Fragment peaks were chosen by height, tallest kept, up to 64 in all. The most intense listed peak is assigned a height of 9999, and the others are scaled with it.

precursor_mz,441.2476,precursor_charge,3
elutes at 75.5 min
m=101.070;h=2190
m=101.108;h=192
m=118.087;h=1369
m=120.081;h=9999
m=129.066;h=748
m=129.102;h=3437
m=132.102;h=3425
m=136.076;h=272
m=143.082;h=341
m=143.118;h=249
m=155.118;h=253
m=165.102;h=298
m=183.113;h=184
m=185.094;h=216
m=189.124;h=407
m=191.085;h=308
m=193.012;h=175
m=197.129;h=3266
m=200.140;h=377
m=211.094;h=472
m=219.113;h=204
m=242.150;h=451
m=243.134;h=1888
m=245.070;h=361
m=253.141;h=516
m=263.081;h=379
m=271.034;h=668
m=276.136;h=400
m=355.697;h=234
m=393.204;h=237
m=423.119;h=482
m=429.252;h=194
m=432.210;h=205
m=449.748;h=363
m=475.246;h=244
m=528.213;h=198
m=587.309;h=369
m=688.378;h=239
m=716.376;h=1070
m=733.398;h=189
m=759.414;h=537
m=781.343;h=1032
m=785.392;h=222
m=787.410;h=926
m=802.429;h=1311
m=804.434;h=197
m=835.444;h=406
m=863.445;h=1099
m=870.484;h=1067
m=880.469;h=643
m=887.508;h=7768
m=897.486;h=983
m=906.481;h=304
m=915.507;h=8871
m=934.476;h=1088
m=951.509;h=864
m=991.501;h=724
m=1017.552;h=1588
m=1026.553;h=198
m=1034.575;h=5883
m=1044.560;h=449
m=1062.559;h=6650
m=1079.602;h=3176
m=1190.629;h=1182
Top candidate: KAFDRPSLFQI (confidence 99%)
PTMs: none
Monoisotopic mass: 1320.7190 Da
Bonds covered: 5 of 10
Protein: Zinc finger protein 564 (ZNF564, Q8TBZ8)
Protein positions: 204-214
Observed mass: 1320.721 Da
Stretches of unproven order: K1-A2, F3-S7
Peak assignments:
a1 101.108
imm. F 120.081
y1 132.102
b3-H2O++ 165.102
b2-NH3 183.113
int PS 185.094
b2 200.140
int AF 219.113
y2-H2O 242.150
y2-NH3 243.134
int FQ 276.136
b7-NH3++ 393.204
b8-NH3++ 449.748
b10-NH3++ 587.309
b7-NH3 785.392
b7 802.429
a8 887.508
b8-H2O 897.486
b8 915.507
a9 1034.575
b9-H2O 1044.560
b9 1062.559
b10 1190.629

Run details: Taxon: Homo sapiens. Conditions of this sample: extract: MHC class I immunoprecipitated peptides. No digest: the peptides were measured without adding a protease. Run on orbitrap.